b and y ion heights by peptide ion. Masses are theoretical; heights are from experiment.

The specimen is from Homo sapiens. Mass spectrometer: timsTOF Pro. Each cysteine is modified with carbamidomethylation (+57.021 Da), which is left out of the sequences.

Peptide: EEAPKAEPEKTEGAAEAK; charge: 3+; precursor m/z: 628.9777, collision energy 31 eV
259.09 51 b2
330.13 97 b3
347.19 55 y3
427.18 27 b4
452.74 27 y9^2+
546.29 66 y6
565.79 62 y11^2+
626.31 37 b6
630.31 71 y12^2+
665.83 24 y13^2+
675.33 100 y7
729.88 31 y14^2+
755.36 24 b7
776.38 40 y8
778.40 37 y15^2+
813.92 21 y16^2+
878.44 26 y17^2+
904.47 29 y9
981.45 19 b9
1130.57 24 y11

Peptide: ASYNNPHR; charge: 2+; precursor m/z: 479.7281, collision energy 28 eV
312.18 43 y2
409.23 91 y3
436.18 30 b4
523.27 93 y4
637.32 100 y5
800.38 11 y6
887.41 11 y7

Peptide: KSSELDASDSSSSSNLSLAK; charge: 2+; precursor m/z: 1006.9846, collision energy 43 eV
418.27 100 y4
545.29 28 b5
732.43 91 y7
993.52 79 y10
1468.68 56 y15

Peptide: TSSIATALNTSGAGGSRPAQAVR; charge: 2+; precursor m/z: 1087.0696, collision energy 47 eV
473.28 74 y4
632.33 100 b7
641.37 34 y6
797.47 44 y7
1069.59 60 y11

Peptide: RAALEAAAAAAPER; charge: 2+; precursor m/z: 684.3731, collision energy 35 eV
412.27 69 b4
472.25 80 y4
541.31 18 b5
543.29 39 y5
612.35 75 b6
685.36 80 y7
754.42 59 b8
756.40 59 y8
825.46 16 b9
827.44 38 y9
896.49 20 b10
967.53 41 b11
1211.64 100 y13

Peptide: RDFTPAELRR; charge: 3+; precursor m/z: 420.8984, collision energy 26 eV
222.66 57 y3^2+
272.14 36 b2
322.70 37 y5^2+
331.22 15 y2
371.22 24 y6^2+
419.20 57 b3
421.75 50 y7^2+
444.30 15 y3
495.28 100 y8^2+
520.25 65 b4
543.79 62 b9^2+
552.79 81 y9^2+
573.35 15 y4
644.38 36 y5
688.34 23 b6
741.44 28 y6
817.38 48 b7

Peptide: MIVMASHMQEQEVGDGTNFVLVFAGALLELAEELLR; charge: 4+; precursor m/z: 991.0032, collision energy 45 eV
245.13 68 b2
344.20 72 b3
401.29 41 y3
451.21 93 b8^2+
515.24 39 b9^2+
530.33 46 y4
633.31 57 b6
643.79 31 b11^2+
659.37 66 y5
708.31 24 b12^2+
730.41 100 y6
770.37 27 b7
786.35 25 b14^2+
843.49 30 y7
901.41 19 b8
922.90 66 b17^2+
972.54 43 y8
979.92 47 b18^2+
1029.47 54 b9
1053.46 62 b19^2+
1085.62 9 y9
1159.53 37 b21^2+
1224.16 45 y23^2+

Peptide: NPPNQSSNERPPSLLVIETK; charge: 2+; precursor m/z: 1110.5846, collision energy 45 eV
309.16 89 b3
377.20 74 y3
490.29 18 y4
551.26 80 b5
589.36 39 y5
638.29 71 b6
702.44 100 y6
815.52 82 y7
968.41 16 b9

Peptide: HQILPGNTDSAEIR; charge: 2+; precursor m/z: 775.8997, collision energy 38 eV
266.12 62 b2
288.20 32 y2
379.21 52 b3
488.28 5 y4
492.29 100 b4
575.31 30 y5
589.35 25 b5
646.37 5 b6
690.34 11 y6
905.43 9 y8
962.45 11 y9
976.48 18 b9
1059.51 35 y10
1172.59 17 y11
1285.67 6 y12
1413.73 25 y13

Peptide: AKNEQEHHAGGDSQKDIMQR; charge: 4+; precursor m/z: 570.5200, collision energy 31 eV
200.14 13 b2
286.15 2 b5^2+
303.18 14 y2
314.18 10 b3
395.72 15 y6^2+
434.22 27 y3
443.22 4 b4
487.73 17 b8^2+
503.26 21 y8^2+
523.24 13 b9^2+
547.30 54 y4
551.75 6 b10^2+
571.28 6 b5
580.27 11 b11^2+
589.29 5 y10^2+
617.80 16 y11^2+
637.78 20 b12^2+
653.31 22 y12^2+
662.33 100 y5
681.30 10 b13^2+
700.33 11 b6
721.84 20 y13^2+
745.32 23 b14^2+
790.37 10 y14^2+
790.42 31 y6
809.37 2 b15^2+
837.38 12 b7
918.48 14 y7
918.92 16 y16^2+
974.44 10 b8
983.45 6 y17^2+
1005.51 12 y8
1177.56 2 y10
1234.58 12 y11
1305.62 3 y12